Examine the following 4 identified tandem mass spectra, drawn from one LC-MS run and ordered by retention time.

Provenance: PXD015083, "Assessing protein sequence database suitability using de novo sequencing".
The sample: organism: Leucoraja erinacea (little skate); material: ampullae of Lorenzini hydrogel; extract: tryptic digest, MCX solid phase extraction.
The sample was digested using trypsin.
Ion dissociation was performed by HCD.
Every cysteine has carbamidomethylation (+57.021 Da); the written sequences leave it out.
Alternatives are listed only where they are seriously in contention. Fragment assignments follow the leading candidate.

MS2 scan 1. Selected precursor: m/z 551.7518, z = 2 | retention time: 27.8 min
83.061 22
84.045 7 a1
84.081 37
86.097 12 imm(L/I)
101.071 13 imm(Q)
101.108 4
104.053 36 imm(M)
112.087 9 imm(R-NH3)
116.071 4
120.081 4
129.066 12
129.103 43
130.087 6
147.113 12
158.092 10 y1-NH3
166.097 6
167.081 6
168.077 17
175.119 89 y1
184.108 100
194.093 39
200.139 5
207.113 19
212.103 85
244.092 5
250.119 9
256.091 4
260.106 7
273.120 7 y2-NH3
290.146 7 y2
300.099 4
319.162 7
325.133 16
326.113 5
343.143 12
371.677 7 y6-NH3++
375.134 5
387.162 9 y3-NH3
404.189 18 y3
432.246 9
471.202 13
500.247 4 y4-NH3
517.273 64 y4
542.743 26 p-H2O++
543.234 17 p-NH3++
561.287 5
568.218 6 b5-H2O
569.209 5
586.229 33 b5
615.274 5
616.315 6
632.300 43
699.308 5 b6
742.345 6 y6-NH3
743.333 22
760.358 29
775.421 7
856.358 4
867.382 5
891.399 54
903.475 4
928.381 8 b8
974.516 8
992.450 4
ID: [-17.0265]-QTMQNLNDR, fairly confident
Error: +1.6 ppm
Source protein: Keratin, type I cytoskeletal 24 (KRT24, Q2M2I5)
Order taken from the database: Q1-N5

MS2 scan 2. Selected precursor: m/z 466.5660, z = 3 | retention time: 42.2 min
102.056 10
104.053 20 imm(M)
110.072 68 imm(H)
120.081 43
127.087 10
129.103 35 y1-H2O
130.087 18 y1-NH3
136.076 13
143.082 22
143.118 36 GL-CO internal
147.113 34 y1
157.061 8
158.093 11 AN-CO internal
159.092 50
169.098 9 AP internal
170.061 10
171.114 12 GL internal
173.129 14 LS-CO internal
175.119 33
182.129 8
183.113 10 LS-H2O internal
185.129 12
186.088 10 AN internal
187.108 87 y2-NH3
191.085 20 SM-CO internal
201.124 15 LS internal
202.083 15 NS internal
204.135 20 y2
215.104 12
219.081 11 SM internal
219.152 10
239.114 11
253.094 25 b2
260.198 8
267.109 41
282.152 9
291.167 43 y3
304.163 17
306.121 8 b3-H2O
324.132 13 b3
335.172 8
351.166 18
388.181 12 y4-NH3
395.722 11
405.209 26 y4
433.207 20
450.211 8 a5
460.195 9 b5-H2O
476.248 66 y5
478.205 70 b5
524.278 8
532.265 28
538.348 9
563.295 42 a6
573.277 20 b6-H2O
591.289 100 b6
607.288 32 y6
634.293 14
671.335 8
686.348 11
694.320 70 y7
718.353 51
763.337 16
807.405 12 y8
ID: HDAPGLLSMANSGK, confident
Error: -0.5 ppm
Source protein: Peptidyl-prolyl cis-trans isomerase (LOC103509525, A0A1S3D1M1)
Order taken from the database: H1-D2, P4-G5

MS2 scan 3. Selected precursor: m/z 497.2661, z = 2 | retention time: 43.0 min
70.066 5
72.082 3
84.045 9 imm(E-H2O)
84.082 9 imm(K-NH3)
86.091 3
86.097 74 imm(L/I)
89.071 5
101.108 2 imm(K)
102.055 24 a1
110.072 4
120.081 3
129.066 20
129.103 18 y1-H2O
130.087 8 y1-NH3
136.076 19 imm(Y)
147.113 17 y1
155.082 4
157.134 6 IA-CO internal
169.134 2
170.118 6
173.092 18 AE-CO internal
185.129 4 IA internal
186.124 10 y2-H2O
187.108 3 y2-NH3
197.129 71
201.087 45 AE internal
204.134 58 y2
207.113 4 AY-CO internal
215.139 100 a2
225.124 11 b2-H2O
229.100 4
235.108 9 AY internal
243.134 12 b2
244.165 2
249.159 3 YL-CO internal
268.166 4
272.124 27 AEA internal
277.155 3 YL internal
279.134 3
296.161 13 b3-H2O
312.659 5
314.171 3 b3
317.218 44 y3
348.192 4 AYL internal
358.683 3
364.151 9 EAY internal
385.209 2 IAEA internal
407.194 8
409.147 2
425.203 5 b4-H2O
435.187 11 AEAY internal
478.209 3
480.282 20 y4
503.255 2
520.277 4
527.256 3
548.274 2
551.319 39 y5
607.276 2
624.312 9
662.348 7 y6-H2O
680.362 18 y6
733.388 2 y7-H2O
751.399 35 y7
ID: EIAEAYLGK, confident
Error: -0.2 ppm
Source protein: Heat shock cognate 71 kDa protein (HSPA8, P11142)
Order taken from the database: E1-I2

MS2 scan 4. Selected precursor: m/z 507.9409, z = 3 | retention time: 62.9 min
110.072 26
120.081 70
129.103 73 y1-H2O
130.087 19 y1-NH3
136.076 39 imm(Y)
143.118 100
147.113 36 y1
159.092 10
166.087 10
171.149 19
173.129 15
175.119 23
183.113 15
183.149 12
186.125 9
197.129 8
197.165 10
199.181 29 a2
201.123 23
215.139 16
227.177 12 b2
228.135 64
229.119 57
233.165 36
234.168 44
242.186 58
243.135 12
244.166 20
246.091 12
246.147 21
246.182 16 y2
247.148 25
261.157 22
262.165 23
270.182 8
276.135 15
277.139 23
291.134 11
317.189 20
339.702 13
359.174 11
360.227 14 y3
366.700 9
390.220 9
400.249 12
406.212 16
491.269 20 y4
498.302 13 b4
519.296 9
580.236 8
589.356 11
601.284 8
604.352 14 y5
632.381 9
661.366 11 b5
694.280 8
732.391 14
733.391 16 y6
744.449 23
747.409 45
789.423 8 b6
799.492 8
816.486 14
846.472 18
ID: LLRDYQELMNVK, confident
Error: -0.8 ppm
Order taken from the database: R3-D4